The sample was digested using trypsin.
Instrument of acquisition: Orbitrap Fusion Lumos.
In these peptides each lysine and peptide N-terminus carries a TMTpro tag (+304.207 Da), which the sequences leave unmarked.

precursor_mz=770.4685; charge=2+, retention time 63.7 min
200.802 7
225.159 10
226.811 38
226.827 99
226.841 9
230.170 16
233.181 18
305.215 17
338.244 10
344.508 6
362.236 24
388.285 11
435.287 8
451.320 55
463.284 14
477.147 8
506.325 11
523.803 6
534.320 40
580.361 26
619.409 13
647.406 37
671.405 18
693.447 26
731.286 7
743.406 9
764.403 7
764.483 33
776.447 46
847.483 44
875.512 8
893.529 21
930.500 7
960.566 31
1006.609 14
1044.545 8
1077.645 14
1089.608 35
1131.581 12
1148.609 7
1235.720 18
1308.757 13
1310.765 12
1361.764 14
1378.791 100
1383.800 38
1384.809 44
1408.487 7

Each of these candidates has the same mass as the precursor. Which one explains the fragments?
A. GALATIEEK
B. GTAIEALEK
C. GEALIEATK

Answer: B, GTAIEALEK. Series b and y, matched ions: 5 for A, 15 for B and 3 for C.

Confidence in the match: very strong
Marked peaks: {"y1+": 451.320, "b5+": 776.447, "b6+": 847.483, "b3+": 534.320, "b4+": 647.406, "b8+": 1089.608, "y4+": 764.483, "b7+": 960.566, "y2+": 580.361, "y3+": 693.447, "b1+": 362.236, "y5+": 893.529, "tag ion": 305.215, "y6+": 1006.609, "y7+": 1077.645, "b2+": 463.284, "a4+": 619.409, "a3+": 506.325, "y5-H2O+": 875.512, "a2+": 435.287}